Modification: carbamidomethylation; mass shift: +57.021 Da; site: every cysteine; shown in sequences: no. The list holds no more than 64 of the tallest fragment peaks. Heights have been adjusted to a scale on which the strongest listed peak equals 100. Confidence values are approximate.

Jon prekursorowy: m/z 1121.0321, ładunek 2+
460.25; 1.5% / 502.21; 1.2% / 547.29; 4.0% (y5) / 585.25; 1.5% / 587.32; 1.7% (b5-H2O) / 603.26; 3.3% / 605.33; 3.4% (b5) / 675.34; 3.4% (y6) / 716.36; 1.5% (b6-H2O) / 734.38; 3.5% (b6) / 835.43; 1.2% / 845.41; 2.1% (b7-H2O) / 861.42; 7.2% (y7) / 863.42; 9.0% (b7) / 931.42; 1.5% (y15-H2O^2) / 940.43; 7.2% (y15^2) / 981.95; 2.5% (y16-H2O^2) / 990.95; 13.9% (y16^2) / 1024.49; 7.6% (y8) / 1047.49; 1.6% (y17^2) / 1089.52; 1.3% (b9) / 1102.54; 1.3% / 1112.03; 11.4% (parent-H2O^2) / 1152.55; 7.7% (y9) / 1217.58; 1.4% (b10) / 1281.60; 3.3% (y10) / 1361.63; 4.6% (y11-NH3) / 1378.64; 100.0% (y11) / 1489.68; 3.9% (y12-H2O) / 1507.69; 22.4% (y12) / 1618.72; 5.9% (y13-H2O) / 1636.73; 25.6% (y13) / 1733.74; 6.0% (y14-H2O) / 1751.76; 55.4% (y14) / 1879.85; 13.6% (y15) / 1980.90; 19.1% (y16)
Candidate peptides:
1. FITKDEEPEQYWQSVGER (0.99)
PTMs: none | Calculated monoisotopic mass: 2240.0386 Da | Share of listed intensity explained: 97% | Source protein: Expressed protein (At2g05310, Q9SJ31) | Residues: 69-86 | Taxon: Arabidopsis thaliana | Observed mass: 2240.050 Da

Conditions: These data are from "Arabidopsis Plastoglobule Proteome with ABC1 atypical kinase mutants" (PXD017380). Species of origin: Arabidopsis thaliana. Conditions of this sample: strain: Col-0; time: 2.5 weeks growth; medium: soil, 16 hour photoperiod. Protease: trypsin. Note that the instrument was Q Exactive.